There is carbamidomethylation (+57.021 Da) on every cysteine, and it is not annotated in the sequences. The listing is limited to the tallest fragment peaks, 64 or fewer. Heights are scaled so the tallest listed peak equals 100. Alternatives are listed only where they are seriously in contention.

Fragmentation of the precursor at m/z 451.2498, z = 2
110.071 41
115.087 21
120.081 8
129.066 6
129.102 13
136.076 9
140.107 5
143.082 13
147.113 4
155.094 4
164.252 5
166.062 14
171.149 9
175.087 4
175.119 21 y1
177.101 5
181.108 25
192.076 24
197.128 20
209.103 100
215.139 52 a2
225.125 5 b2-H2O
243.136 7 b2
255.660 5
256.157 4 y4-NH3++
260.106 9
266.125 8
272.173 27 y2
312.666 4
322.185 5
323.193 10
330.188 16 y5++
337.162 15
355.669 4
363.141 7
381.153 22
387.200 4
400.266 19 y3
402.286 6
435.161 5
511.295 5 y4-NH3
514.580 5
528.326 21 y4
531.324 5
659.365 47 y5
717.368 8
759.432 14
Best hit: EIMQKPR
Reliability: very high
Modifications: none; Chemical formula: C38H68N12O11S; Bond coverage: 5 of 6; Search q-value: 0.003; Organism: Homo sapiens; Cleavage: one end was not made by the enzyme; Residues the ladder does not order: E1-I2

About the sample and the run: Sample from Homo sapiens. Sample details: material: urine; method: Orbitrap Exploris 480, FAIMS 3 compensation voltages, 180 min gradient. Digestion of the proteins employed trypsin. The technique used to fragment the peptides was HCD.